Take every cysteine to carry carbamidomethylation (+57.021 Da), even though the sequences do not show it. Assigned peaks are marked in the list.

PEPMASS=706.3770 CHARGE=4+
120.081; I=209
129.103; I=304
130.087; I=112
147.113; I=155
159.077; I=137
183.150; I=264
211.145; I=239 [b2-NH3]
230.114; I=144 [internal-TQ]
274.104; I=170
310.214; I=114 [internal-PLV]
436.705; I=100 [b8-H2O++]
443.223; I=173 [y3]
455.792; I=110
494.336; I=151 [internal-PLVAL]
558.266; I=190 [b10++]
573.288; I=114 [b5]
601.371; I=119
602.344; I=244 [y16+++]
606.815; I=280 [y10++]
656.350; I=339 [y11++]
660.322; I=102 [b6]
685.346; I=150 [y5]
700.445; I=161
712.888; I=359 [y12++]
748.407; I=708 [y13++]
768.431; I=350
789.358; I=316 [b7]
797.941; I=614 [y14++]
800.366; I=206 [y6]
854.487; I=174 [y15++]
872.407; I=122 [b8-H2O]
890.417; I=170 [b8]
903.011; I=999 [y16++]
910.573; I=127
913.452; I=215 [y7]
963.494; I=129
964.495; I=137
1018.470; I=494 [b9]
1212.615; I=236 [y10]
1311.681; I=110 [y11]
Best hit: KVSEESETQPLVALVGNKIDLEHMR (confident, 99%)
Molecular formula: C121H204N34O41S
Backbone bonds with an ion: 15 of 24
Protein's organism: Homo sapiens

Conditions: This one is from Homo sapiens. Proteolytic enzyme: trypsin. The technique used to fragment the peptides was HCD.